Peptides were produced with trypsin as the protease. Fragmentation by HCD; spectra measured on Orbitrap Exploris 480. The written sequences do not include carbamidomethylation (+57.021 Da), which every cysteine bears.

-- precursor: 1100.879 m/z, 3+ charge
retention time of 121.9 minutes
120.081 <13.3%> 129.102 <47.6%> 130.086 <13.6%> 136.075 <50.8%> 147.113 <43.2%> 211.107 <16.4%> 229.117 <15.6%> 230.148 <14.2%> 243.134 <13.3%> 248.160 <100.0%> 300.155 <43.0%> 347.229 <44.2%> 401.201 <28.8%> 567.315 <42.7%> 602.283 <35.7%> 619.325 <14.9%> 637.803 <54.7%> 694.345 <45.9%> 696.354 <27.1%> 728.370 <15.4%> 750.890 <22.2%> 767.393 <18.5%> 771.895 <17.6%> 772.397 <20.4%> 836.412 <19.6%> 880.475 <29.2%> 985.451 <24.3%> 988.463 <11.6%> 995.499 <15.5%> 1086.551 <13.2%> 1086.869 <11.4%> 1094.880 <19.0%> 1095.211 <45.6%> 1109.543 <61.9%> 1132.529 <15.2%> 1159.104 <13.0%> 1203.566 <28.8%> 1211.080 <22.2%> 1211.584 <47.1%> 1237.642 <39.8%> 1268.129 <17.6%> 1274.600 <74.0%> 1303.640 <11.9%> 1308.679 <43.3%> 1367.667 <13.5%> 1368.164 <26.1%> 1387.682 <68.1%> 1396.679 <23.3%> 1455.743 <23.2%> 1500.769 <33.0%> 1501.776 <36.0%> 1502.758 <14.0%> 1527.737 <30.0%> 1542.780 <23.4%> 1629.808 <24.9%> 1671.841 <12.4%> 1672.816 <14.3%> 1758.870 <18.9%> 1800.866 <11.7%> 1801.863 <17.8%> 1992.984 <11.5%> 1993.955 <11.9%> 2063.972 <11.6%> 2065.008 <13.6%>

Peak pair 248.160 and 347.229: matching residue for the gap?
It works out to 99.069, which fits valine (V) (residue mass 99.068).

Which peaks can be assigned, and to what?
248.160: y(2) | 1274.600: b(12) | 1387.682: b(13) | 1109.543: y(10) | 637.803: b(12)²⁺ | 136.075: Y immonium | 129.102: y(1)-H2O | 1211.584: b(22)²⁺ M+1 | 694.345: b(13)²⁺ | 1095.211: parent-NH3³⁺ | 347.229: y(3) | 1308.679: y(12) | 147.113: y(1) | 300.155: b(3) | 567.315: y(5) | 1237.642: y(11) | 1501.776: b(14) M+1 | 602.283: b(11)²⁺ | 1500.769: b(14) | 1527.737: y(28)-H2O²⁺ | 880.475: y(8) | 401.201: b(4) | 1203.566: b(11) | 696.354: y(6) | 1368.164: b(25)²⁺ M+1 | 1629.808: b(15) | 985.451: b(9) | 1542.780: y(14) | 1455.743: y(13) | 1211.080: b(22)²⁺ | 750.890: b(14)²⁺ | 772.397: y(14)²⁺ M+1 | 836.412: y(15)²⁺ | 1094.880: parent-H2O³⁺ | 1758.870: b(16) | 767.393: y(7) | 1801.863: y(16) M+1 | 771.895: y(14)²⁺ | 211.107: b(2)-H2O | 229.117: b(2) | 995.499: y(9) | 728.370: y(13)²⁺ | 1132.529: b(10) | 619.325: y(11)²⁺ | 230.148: y(2)-H2O | 130.086: y(1)-NH3 | 1367.667: b(25)²⁺ | 120.081: F immonium | 243.134: int(LE) | 1671.841: y(15) | 1800.866: y(16) | 988.463: b(18)-NH3²⁺ | 2063.972: b(19)

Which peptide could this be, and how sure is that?
[+42.0106]-SVATPSREDFAALLEESFAKNDLAEGYVTK - 0.99

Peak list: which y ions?
y1, y2, y3, y5, y6, y7, y8, y9, y10, y11, y12, y13, y14, y15 and y16.

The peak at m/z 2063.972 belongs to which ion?
m/z 2063.972 is due to b(19), that is, the first 19 residues (SVATPSREDFAALLEESFA), charge 1+.

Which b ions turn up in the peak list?
b2, b3, b4, b9, b10, b11, b12, b13, b14, b15, b16, b19, b22 and b25.